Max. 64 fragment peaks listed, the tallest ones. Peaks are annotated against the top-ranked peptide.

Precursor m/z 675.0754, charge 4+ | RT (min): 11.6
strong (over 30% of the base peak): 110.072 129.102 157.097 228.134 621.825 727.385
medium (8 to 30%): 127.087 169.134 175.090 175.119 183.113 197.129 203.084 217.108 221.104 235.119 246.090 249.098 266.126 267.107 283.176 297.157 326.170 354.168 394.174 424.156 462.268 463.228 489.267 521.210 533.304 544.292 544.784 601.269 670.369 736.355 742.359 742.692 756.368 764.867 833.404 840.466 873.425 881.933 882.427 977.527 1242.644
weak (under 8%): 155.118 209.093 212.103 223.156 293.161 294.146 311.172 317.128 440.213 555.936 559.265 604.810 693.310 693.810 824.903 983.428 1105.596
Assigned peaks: 175.119 is y(1) +R | 462.268 is y(4) +STV | 533.304 is y(5) +A | 670.369 is y(6) +H | 727.385 is y(7) +G | 840.466 is y(8) +I | 977.527 is y(9) +H | 489.267 is y(9)^2 | 1105.596 is y(10) +Q | 1242.644 is y(11) +H | 621.825 is y(11)^2 | 736.355 is y(14)^2 +GGN(+0.98) | 764.867 is y(15)^2 +G | 833.404 is y(16)^2 +H | 555.936 is y(16)^3 | 881.933 is y(17)^2 +P | 742.359 is y(21)^3 | 157.097 is b(2) +GV | 228.134 is b(3) +A | 544.292 is y(10)-H2O^2 | 544.784 is y(10)-NH3^2 | 129.102 is a(2) | 169.134 is int. PV-CO | 175.090 is int. AM-CO | 197.129 is int. PV | 203.084 is int. AM | 212.103 is int. NP | 235.119 is int. HP | 246.090 is int. MN | 249.098 is int. EH-H2O | 266.126 is int. HQ | 267.107 is int. EH | 311.172 is int. NPV | 317.128 is int. AMN | 326.170 is int. PVE | 440.213 is int. NPVE | 463.228 is int. PVEH | 521.210 is int. PHGGGN(+0.98) | 110.072 is imm(H) | 742.692 is y(21)^3 isotope | 882.427 is y(17)^2 isotope
Possible identities:
* GVAMNPVEHPHGGGN(+0.98)HQHIGHASTVR (confidence 0.95)
Formula: C113H173N41O35S
Monoisotopic mass: 2696.2738 Da
Error: -0.5 ppm
Bond coverage: 16 of 25

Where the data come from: Organism: Arabidopsis thaliana. Conditions of this sample: material: seedlings, 3 days old; strain: Col-0; genotype: pACTIN2::FLAG-eL18y transgenic; extract: anti-FLAG immunoprecipitate; method: in-gel digest, nanoLC-MS/MS Q Exactive. Proteins were subjected to digestion with trypsin. The spectra were recorded with HCD fragmentation.